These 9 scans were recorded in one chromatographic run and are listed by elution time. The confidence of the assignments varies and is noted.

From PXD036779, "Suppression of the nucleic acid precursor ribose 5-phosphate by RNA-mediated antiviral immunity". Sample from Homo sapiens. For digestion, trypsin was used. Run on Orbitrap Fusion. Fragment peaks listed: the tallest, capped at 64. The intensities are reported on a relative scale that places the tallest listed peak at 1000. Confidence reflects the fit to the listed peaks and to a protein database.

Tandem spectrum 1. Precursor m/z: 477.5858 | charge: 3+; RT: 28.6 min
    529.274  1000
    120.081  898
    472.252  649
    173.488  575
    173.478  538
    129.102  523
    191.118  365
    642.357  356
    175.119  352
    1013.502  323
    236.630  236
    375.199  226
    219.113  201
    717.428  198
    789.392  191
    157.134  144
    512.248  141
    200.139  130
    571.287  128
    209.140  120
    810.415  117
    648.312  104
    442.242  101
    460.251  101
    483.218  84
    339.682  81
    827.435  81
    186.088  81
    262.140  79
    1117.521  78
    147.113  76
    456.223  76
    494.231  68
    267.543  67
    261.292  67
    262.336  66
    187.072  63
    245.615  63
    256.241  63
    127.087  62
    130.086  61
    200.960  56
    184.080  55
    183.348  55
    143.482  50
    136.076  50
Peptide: FAAKGEGQLGPAER, confident, 99%
Annotated peaks: 175.119 -> y1, 375.199 -> y3, 472.252 -> y4, 236.630 -> y4²⁺, 529.274 -> y5, 642.357 -> y6, 827.435 -> y8, 1013.502 -> y10, 219.113 -> b2, 789.392 -> b8, 512.248 -> y5-NH3, 810.415 -> y8-NH3, 191.118 -> a2, 186.088 -> GQ internal, 187.072 -> GE internal, 200.139 -> AK internal, 120.081 -> imm. F

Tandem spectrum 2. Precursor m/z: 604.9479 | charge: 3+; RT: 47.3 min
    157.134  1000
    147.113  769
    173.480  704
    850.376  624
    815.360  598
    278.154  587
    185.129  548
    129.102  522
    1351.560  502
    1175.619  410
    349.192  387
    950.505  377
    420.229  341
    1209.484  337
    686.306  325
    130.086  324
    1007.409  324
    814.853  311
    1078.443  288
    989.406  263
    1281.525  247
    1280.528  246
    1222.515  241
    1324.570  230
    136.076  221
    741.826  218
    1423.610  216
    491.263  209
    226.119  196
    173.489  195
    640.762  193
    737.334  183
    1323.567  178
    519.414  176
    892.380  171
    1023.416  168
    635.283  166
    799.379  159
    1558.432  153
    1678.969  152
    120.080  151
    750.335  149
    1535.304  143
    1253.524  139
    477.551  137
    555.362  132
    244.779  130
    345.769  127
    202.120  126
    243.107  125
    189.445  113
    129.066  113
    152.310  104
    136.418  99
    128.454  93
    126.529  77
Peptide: LAEQAERYDDMAAAMK, confident, 99%
Annotated peaks: 147.113 -> y1, 278.154 -> y2, 349.192 -> y3, 420.229 -> y4, 491.263 -> y5, 737.334 -> y7, 686.306 -> y12²⁺, 750.335 -> y13²⁺, 814.853 -> y14²⁺, 850.376 -> y15²⁺, 185.129 -> b2, 129.102 -> y1-H2O, 130.086 -> y1-NH3, 741.826 -> y13-NH3²⁺, 157.134 -> a2, 136.076 -> imm. Y, 815.360 -> y14²⁺ isotope

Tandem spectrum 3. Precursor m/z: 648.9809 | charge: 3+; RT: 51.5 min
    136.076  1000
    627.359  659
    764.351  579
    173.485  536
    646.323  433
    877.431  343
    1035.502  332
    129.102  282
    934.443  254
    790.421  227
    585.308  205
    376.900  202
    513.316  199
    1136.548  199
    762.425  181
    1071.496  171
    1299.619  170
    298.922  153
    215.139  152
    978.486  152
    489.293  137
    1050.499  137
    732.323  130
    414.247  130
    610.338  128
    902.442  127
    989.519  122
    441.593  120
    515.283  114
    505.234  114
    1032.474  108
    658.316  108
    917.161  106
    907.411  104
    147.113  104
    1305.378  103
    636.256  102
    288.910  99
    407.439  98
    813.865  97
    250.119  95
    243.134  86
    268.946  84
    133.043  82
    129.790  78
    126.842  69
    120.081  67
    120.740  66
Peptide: KGTDIMYTGTLDC[Carbamidomethyl]WRK, confident, 99%
Annotated peaks: 147.113 -> y1, 489.293 -> y3, 764.351 -> y5, 877.431 -> y6, 978.486 -> y7, 1035.502 -> y8, 1136.548 -> y9, 1299.619 -> y10, 515.283 -> b5, 646.323 -> b6, 129.102 -> y1-H2O, 1050.499 -> b10-H2O, 133.043 -> imm. C(cam), 136.076 -> imm. Y

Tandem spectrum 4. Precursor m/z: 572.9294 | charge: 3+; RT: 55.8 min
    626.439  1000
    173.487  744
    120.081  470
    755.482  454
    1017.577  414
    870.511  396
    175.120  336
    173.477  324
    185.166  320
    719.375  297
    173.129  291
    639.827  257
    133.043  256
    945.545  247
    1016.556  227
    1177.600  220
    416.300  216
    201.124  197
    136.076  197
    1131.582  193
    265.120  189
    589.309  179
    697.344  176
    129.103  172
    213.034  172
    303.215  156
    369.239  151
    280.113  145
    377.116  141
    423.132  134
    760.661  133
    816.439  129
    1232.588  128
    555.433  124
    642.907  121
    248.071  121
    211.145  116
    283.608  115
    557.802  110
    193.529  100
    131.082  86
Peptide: SC[Carbamidomethyl]EYC[Carbamidomethyl]FDEPLLKR, confident, 99%
Annotated peaks: 175.120 -> y1, 303.215 -> y2, 416.300 -> y3, 626.439 -> y5, 755.482 -> y6, 870.511 -> y7, 1017.577 -> y8, 1177.600 -> y9, 589.309 -> y9²⁺, 248.071 -> b2, 377.116 -> b3, 369.239 -> y6-H2O²⁺, 211.145 -> PL internal, 423.132 -> C[Carbamidomethyl]FD internal, 120.081 -> imm. F, 133.043 -> imm. C(cam), 136.076 -> imm. Y

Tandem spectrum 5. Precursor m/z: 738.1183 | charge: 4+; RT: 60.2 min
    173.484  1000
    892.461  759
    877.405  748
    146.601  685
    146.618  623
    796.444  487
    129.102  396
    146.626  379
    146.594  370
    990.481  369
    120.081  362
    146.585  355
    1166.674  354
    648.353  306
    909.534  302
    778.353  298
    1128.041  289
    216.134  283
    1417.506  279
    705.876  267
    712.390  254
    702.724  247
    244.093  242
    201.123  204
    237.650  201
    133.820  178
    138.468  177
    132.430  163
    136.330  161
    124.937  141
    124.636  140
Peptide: FSKVEDM[Oxidation]AELTC[Carbamidomethyl]LNEASVLHNLKER, tentative, 60%
Annotated peaks: 796.444 -> y6, 909.534 -> y7, 1166.674 -> y10, 648.353 -> y11²⁺, 892.461 -> y15²⁺, 120.081 -> imm. F

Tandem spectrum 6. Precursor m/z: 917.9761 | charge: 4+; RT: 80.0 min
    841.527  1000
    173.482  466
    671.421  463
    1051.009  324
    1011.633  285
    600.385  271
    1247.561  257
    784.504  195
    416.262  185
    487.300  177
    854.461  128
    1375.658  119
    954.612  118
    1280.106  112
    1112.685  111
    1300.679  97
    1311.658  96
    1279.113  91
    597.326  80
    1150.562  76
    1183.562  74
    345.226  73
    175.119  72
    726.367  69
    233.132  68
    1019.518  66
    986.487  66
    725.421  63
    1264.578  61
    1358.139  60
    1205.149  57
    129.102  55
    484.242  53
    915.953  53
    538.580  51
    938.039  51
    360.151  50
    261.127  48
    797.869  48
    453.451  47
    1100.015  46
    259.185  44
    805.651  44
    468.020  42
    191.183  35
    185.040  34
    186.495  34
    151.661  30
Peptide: M[Oxidation]IEDAERDGTLKPGDTIIEPTSGNTGIGLALAAAVR, fairly confident, 90%
Annotated peaks: 175.119 -> y1, 345.226 -> y3, 416.262 -> y4, 487.300 -> y5, 600.385 -> y6, 671.421 -> y7, 784.504 -> y8, 841.527 -> y9, 954.612 -> y10, 1011.633 -> y11, 1112.685 -> y12, 261.127 -> b2, 1247.561 -> b11, 1375.658 -> b12, 986.487 -> b18²⁺, 1051.009 -> b19²⁺, 1279.113 -> b24²⁺, 1358.139 -> b26²⁺, 1183.562 -> b11-CH4SO, 1311.658 -> b12-CH4SO, 233.132 -> a2, 360.151 -> TSGN internal, 484.242 -> PGDTI internal, 597.326 -> PGDTII internal

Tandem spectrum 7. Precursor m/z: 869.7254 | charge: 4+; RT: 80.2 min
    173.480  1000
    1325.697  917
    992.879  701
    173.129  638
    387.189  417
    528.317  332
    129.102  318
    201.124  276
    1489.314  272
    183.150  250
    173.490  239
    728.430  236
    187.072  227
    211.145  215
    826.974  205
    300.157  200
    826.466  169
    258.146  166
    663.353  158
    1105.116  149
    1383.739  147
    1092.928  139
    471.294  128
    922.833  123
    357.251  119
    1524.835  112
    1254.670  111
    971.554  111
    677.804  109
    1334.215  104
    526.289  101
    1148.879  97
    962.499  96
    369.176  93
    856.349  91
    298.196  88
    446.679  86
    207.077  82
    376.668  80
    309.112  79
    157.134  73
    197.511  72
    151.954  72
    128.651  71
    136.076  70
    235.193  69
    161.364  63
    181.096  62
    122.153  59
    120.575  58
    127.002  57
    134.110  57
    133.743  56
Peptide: SLGEIPIVESEIKKEAGELKPEEEITVGPVQK, fairly confident, 90%
Annotated peaks: 471.294 -> y4, 528.317 -> y5, 728.430 -> y7, 1325.697 -> y12, 663.353 -> y12²⁺, 1105.116 -> y20²⁺, 1334.215 -> y24²⁺, 1383.739 -> y25²⁺, 922.833 -> y25³⁺, 992.879 -> y27³⁺, 201.124 -> b2, 258.146 -> b3, 387.189 -> b4, 129.102 -> y1-H2O, 369.176 -> b4-H2O, 173.129 -> a2, 183.150 -> IP-CO internal, 187.072 -> GE internal, 211.145 -> IP internal, 300.157 -> LGE internal, 526.289 -> PIVES internal

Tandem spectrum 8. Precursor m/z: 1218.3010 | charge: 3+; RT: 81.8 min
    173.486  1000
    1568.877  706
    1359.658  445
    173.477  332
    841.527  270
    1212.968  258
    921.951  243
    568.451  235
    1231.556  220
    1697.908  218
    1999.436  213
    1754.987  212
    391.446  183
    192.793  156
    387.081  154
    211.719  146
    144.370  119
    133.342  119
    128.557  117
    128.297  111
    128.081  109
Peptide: MIEDAERDGTLKPGDTIIEPTSGNTGIGLALAAAVR, tentative, 60%
Annotated peaks: 841.527 -> y9, 1568.877 -> y17, 1697.908 -> y18, 1231.556 -> b11, 1359.658 -> b12, 921.951 -> b17²⁺

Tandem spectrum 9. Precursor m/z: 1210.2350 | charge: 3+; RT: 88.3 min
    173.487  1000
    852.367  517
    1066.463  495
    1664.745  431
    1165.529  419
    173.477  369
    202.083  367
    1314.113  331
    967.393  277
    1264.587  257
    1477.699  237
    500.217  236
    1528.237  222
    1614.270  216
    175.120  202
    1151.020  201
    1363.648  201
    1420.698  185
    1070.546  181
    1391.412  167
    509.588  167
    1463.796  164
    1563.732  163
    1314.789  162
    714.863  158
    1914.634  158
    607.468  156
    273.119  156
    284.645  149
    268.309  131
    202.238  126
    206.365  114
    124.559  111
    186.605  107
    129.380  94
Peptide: SNAETATDLVVLDRYTSQPC[Carbamidomethyl]EIVVDC[Carbamidomethyl]GPFTDR, fairly confident, 90%
Annotated peaks: 175.120 -> y1, 852.367 -> y7, 967.393 -> y8, 1066.463 -> y9, 1165.529 -> y10, 1664.745 -> y14, 1264.587 -> y21²⁺, 1314.113 -> y22²⁺, 1363.648 -> y23²⁺, 1477.699 -> y25²⁺, 1528.237 -> y26²⁺, 1614.270 -> y28²⁺, 202.083 -> b2, 273.119 -> b3, 500.217 -> PC[Carbamidomethyl]EI internal